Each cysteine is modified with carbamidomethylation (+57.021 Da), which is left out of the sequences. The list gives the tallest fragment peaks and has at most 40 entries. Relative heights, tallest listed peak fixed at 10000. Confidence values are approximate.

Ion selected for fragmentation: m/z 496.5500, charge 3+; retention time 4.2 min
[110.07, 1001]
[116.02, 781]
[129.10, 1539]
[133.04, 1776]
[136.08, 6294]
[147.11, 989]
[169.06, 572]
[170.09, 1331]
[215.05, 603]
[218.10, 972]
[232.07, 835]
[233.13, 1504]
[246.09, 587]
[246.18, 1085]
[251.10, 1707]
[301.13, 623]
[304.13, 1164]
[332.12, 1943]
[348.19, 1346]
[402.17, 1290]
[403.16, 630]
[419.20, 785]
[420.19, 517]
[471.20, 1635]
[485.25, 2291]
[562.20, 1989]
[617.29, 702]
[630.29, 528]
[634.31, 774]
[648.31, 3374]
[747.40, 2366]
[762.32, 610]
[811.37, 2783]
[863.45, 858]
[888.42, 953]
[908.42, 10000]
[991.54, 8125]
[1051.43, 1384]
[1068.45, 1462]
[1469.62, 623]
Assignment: QGYACPYYHNSK
P(correct): 99%
Chemical formula: C66H90N18O20S
Monoisotopic mass: 1486.6299 Da
Error: -1.2 ppm
Backbone bonds with an ion: 7 of 11
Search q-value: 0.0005
Observed mass: 1486.628 Da
Fragment annotation: imm H = 110.07, y1-H2O = 129.10, imm C(cam) = 133.04, imm Y = 136.08, y1 = 147.11, b2-NH3 = 169.06, AC internal = 232.07, YH internal = 301.13, b3-NH3 = 332.12, y3 = 348.19, b4-H2O = 402.17, b4-NH3 = 403.16, b4 = 420.19, y4 = 485.25, b5-H2O = 562.20, y5-H2O = 630.29, y5 = 648.31, PYYHNS internal = 762.32, y6 = 811.37, y7 = 908.42, y8-NH3 = 1051.43, y8 = 1068.45

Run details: Experimental condition: material: cells. The protein sample was treated with trypsin for digestion. The mass spectrometer was Orbitrap Fusion Lumos.